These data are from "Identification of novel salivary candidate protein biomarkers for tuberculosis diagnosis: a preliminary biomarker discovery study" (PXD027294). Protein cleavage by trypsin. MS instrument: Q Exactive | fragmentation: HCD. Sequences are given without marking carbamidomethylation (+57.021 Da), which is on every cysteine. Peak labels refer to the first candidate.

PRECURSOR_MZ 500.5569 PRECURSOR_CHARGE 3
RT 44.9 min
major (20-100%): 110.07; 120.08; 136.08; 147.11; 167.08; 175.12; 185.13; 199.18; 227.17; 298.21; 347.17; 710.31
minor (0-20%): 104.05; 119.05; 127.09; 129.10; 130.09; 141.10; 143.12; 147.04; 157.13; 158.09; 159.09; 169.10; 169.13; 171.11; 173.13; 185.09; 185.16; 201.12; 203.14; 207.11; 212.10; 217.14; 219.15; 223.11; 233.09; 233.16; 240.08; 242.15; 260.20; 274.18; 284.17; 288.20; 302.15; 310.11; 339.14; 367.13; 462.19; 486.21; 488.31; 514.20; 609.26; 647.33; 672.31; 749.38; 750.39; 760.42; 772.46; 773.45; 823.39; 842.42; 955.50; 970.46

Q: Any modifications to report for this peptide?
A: No modification to report.

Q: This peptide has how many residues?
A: It contains 13 residues.

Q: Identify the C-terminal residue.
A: Arginine [R].

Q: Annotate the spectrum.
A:
175.12 y1
347.17 y3
462.19 y4
609.26 y5
710.31 y6
823.39 y7
970.46 y8
339.14 b6++
158.09 y1-NH3
310.11 internal-DGH
367.13 internal-GDGH
110.07 immonium H
120.08 immonium F
136.08 immonium Y

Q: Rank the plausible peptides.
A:
- YGDGHFITFDGDR | 0.99

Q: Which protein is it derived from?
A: Mucin-5B (MUC5B, Q9HC84), residues 898 to 910.

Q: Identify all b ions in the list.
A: b6.